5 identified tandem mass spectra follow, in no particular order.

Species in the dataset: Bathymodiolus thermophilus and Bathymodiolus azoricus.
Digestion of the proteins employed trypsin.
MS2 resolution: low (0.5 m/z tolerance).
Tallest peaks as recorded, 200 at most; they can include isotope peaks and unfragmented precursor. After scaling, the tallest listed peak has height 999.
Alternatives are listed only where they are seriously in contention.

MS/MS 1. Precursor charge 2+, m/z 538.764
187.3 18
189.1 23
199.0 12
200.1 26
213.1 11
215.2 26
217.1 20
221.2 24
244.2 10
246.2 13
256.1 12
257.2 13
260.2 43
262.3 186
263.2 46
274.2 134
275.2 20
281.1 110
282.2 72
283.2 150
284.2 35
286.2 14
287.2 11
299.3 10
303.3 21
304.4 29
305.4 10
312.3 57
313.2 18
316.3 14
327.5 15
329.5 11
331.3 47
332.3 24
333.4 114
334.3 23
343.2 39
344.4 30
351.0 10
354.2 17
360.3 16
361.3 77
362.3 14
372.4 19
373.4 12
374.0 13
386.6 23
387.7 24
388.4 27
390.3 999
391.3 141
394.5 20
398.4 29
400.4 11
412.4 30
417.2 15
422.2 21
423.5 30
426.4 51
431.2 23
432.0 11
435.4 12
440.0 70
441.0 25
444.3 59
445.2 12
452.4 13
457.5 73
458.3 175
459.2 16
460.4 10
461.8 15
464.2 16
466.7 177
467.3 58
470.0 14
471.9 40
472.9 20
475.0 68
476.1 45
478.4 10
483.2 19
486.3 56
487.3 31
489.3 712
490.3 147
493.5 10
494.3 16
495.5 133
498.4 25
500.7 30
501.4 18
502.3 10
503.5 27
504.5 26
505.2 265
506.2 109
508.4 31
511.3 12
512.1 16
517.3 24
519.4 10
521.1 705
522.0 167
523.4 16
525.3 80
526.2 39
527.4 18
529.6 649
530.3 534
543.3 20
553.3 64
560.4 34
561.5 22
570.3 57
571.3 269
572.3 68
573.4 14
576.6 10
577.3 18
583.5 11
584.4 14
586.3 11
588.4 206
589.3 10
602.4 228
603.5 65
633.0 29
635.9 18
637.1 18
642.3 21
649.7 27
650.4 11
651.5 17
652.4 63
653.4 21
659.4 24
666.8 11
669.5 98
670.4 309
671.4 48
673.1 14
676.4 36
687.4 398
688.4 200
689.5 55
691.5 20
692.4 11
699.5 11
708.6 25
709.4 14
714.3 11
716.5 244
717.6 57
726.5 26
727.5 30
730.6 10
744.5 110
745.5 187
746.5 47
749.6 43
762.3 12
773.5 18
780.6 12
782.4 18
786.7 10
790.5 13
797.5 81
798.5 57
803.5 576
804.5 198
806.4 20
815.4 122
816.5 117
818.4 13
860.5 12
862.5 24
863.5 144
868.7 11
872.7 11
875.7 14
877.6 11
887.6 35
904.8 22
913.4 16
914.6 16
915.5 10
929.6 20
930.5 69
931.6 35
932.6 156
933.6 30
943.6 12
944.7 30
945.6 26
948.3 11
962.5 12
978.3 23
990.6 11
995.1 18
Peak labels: 262.3 y2 +DK; 333.4 y3 +A; 390.3 y4 +G; 489.3 y5 +V; 602.4 y6 +L; 716.5 y7 +N; 803.5 y8 +S; 932.6 y9 +E; 495.5 y10²⁺ +G; 274.2 b3 +SGE; 361.3 b4 +S; 588.4 b6 +NL; 687.4 b7 +V; 744.5 b8 +G; 815.4 b9 +A; 930.5 b10 +D; 343.2 b4-H2O; 458.3 b5-NH3; 571.3 b6-NH3; 669.5 b7-H2O; 670.4 b7-NH3; 726.5 b8-H2O; 727.5 b8-NH3; 797.5 b9-H2O; 529.6 parent-H2O²⁺; 362.3 b4 13C; 391.3 y4 13C; 459.2 b5-NH3 13C; 490.3 y5 13C; 572.3 b6-NH3 13C; 589.3 b6 13C; 603.5 y6 13C; 671.4 b7-NH3 13C; 688.4 b7 13C; 717.6 y7 13C; 804.5 y8 13C; 931.6 b10 13C; 933.6 y9 13C
Best hit: SGESNLVGADK, confident, 99%
Elemental formula: C43H73N13O19
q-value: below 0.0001

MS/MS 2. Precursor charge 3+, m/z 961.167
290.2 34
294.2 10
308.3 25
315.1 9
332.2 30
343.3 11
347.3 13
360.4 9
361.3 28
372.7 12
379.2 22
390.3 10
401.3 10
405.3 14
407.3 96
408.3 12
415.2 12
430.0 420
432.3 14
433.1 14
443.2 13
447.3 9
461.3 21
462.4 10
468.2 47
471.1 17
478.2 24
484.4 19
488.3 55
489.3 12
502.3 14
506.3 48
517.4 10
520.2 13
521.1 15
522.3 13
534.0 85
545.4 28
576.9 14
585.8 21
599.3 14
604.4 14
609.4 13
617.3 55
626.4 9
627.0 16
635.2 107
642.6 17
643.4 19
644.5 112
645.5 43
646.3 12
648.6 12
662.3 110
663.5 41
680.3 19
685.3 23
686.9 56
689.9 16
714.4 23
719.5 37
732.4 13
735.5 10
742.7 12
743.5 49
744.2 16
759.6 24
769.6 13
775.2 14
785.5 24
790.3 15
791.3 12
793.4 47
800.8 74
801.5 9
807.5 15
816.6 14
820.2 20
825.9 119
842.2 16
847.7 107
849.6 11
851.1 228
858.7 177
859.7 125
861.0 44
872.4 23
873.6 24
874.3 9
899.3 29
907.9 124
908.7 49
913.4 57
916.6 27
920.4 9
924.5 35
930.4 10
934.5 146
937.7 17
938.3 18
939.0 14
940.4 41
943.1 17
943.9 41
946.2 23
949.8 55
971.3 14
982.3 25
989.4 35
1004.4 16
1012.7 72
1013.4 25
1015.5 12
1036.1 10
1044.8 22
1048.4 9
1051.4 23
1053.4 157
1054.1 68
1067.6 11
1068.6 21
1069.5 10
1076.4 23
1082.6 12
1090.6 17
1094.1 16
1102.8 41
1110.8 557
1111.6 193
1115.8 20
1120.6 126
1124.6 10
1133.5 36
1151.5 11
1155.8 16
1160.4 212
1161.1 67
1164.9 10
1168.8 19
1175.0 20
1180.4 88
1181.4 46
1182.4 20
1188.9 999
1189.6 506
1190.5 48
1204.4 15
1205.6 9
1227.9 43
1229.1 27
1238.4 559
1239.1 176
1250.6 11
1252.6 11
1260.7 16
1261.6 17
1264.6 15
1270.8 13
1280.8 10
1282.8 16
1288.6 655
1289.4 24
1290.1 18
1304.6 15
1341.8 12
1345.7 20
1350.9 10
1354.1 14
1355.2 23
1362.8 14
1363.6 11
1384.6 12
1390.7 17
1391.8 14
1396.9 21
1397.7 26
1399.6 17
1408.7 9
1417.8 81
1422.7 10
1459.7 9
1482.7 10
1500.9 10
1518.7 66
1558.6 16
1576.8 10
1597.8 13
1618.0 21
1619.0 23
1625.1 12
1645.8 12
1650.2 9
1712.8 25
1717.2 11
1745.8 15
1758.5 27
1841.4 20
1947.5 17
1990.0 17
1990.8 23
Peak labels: 858.7 y7; 430.0 y7²⁺; 851.1 y15²⁺; 907.9 y16²⁺ +I; 1053.4 y18²⁺ +YQ; 1160.4 y20²⁺ +VD; 1188.9 y21²⁺ +G; 1238.4 y22²⁺ +V; 825.9 y22³⁺; 407.3 b4; 506.3 b5 +V; 940.4 b9; 1068.6 b10 +Q; 1012.7 b19²⁺; 1180.4 y21-NH3²⁺; 1051.4 b10-NH3; 847.7 b16-H2O²⁺; 534.0 y4 or y14³⁺; 644.5 y5-H2O or b7-H2O; 662.3 y5 or b7; 1110.8 y19²⁺ or b21²⁺; 408.3 b4 13C; 859.7 y7 13C; 1069.5 b10 13C
Best hit: GSYVVGVDYQITNNSNQAIPVKPYVR, confident, 99%
Elemental formula: C129H201N35O40
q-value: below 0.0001

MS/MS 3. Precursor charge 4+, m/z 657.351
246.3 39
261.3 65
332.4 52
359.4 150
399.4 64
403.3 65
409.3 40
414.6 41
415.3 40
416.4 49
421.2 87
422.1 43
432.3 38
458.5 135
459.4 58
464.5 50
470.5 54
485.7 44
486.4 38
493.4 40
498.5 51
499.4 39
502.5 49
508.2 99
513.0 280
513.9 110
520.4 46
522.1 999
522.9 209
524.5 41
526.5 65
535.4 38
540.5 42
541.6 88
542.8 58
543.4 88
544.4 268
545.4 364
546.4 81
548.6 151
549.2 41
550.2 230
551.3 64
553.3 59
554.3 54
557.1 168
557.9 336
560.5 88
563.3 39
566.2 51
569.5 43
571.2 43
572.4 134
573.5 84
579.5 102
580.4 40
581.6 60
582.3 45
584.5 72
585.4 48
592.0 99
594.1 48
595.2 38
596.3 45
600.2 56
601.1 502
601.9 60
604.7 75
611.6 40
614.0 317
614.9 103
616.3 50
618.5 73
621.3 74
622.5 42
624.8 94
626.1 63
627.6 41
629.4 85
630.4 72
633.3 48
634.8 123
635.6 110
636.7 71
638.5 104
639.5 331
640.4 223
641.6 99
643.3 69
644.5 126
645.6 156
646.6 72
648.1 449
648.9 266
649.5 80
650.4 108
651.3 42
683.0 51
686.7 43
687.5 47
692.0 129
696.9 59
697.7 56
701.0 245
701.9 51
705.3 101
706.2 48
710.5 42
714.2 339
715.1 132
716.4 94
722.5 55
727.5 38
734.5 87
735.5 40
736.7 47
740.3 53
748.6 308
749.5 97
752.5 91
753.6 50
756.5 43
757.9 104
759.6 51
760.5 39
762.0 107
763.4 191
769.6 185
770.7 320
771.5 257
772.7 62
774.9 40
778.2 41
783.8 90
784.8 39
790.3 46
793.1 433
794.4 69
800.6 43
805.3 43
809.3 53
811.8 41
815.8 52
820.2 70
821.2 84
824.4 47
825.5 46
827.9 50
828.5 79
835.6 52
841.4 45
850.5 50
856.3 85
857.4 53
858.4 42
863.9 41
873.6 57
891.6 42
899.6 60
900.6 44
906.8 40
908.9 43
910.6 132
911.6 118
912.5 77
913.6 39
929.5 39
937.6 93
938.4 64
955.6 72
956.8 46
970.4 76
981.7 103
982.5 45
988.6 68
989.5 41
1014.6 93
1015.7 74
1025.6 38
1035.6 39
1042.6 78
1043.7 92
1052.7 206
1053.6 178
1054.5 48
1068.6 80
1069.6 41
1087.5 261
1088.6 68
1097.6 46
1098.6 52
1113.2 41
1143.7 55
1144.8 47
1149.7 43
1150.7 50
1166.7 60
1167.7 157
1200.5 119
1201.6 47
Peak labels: 246.3 y2 +VK; 544.4 y5 +QVA; 1042.6 y10; 522.1 y10²⁺; 614.0 y12²⁺ +LA; 714.2 y14²⁺ +LS; 770.7 y15²⁺ +I; 572.4 b5; 1087.5 b10; 1200.5 b11 +I; 701.0 b13²⁺ +LS; 793.1 b15²⁺ +LA; 692.0 b13-H2O²⁺; 748.6 b14-H2O²⁺; 601.1 y6 or b11²⁺; 1088.6 b10 13C; 1201.6 b11 13C
Best hit: IETDIDATEVILSLAPETNGQVAVK, probable, 90%
Elemental formula: C114H192N28O42
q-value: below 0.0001

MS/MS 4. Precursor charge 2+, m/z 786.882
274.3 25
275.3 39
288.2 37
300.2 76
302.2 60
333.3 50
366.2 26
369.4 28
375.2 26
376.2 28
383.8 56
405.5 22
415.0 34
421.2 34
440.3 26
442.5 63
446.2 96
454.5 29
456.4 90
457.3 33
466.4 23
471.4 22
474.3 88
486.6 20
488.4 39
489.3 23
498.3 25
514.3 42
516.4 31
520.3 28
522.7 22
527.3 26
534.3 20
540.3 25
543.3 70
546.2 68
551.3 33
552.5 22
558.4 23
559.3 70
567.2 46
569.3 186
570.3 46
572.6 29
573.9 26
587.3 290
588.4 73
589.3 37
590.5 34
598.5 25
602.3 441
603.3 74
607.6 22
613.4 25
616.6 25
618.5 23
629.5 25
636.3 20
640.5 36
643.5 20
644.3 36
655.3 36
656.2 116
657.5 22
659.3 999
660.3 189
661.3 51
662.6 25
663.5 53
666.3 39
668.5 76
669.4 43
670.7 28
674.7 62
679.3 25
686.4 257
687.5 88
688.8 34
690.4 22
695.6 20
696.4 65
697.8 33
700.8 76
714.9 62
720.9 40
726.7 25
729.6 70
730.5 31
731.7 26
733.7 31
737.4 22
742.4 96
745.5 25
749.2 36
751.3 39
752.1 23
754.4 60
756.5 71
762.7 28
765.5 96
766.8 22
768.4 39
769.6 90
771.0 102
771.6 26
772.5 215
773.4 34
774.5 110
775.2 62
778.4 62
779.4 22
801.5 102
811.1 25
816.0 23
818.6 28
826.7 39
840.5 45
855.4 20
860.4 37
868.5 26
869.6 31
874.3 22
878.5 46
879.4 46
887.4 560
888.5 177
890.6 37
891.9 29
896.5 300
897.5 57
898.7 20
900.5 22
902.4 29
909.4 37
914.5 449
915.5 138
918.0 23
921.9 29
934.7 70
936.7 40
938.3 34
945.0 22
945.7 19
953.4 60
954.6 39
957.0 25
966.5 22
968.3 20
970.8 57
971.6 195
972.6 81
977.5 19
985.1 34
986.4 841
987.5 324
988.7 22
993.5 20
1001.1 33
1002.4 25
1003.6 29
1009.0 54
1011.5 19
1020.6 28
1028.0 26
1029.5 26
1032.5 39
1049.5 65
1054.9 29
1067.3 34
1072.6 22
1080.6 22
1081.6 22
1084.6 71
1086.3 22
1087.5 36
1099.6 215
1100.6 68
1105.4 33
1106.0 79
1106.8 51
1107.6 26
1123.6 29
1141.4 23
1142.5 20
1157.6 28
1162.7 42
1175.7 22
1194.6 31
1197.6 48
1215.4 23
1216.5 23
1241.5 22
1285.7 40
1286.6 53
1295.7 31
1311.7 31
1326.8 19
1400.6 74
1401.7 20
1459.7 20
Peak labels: 376.2 y4; 602.3 y6 +PE; 659.3 y7 +G; 772.5 y8 +L; 887.4 y9 +D; 986.4 y10 +V; 1099.6 y11 +I; 288.2 b3 +TAD; 474.3 b4 +W; 587.3 b5 +I; 686.4 b6 +V; 801.5 b7 +D; 914.5 b8 +L; 971.6 b9 +G; 1197.6 b11 +PE; 1311.7 b13 +GG; 754.4 y8-H2O; 1081.6 y11-H2O; 456.4 b4-H2O; 569.3 b5-H2O; 896.5 b8-H2O; 446.2 a4; 559.3 a5; 457.3 b4-H2O 13C; 570.3 b5-H2O 13C; 588.4 b5 13C; 603.3 y6 13C; 660.3 y7 13C; 687.5 b6 13C; 888.5 y9 13C; 897.5 b8-H2O 13C; 915.5 b8 13C; 972.6 b9 13C; 987.5 y10 13C; 1100.6 y11 13C
Best hit: TADWIVDLGPEGGDK, confident, 99%
Elemental formula: C69H105N17O25
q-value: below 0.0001

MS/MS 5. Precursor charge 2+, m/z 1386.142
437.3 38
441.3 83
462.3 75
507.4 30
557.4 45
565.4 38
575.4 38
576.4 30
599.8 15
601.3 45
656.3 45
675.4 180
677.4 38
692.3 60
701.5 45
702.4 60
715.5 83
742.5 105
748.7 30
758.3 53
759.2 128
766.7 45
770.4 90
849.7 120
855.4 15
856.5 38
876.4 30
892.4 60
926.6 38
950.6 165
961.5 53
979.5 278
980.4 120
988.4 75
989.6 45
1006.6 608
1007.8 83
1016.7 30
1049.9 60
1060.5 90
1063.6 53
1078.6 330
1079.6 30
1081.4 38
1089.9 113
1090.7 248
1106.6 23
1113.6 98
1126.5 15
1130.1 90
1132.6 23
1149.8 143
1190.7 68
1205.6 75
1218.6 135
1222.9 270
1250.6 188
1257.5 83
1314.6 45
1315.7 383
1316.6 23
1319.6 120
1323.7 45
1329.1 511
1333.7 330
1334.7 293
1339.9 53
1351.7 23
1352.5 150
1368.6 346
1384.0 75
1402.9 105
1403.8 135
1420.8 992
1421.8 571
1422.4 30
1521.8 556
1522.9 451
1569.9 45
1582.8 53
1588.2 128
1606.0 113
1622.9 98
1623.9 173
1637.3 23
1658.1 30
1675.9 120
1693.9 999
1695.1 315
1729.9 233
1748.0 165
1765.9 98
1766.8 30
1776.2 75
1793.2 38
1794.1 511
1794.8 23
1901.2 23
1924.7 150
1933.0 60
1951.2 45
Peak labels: 462.3 y4; 576.4 y5 +N; 675.4 y6 +V; 1006.6 y9 +PSF; 1323.7 y12 +TSE; 1420.8 y13 +P; 1521.8 y14 +T; 1622.9 y15 +T; 1693.9 y16 +A; 1329.1 y26²⁺; 979.5 b10; 1078.6 b11 +V; 1250.6 b13 +AT; 1351.7 b14 +T; 1765.9 b18; 1205.6 y11-NH3; 1403.8 y13-NH3; 1675.9 y16-H2O; 575.4 b6-H2O; 961.5 b10-H2O; 1060.5 b11-H2O; 1333.7 b14-H2O; 565.4 a6; 980.4 b10 13C; 1007.8 y9 13C; 1079.6 b11 13C; 1334.7 b14-H2O 13C; 1421.8 y13 13C; 1522.9 y14 13C; 1695.1 y16 13C; 1766.8 b18 13C
Best hit: DGFEGSPSAMVATTPTSEPSFVNLSDK, confident, 99%
Elemental formula: C119H183N29O45S
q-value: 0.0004